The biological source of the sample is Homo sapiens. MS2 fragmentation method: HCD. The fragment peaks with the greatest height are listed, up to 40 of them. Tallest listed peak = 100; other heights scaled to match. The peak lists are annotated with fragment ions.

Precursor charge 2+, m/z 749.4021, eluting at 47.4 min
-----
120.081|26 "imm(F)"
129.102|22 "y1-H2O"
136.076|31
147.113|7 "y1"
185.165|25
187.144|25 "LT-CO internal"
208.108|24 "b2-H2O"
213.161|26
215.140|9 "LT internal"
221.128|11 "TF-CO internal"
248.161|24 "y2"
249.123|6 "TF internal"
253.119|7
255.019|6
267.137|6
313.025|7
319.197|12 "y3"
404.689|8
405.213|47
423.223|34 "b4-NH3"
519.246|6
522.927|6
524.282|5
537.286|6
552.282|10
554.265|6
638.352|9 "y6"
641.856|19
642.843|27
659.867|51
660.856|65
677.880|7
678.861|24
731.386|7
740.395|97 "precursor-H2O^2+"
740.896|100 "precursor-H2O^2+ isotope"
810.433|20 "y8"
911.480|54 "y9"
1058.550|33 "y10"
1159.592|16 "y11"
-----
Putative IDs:
  QPLTFTTATFAATK (confidence 99%)
Modifications: none
Precursor mass error: +1.4 ppm
Bonds covered: 8 of 13
Protein: Protein Tob1 (TOB1, P50616)
Protein's organism: Homo sapiens
Precursor neutral mass: 1496.790 Da
Order taken from the database: Q1-L3, T7-A8, T9-A11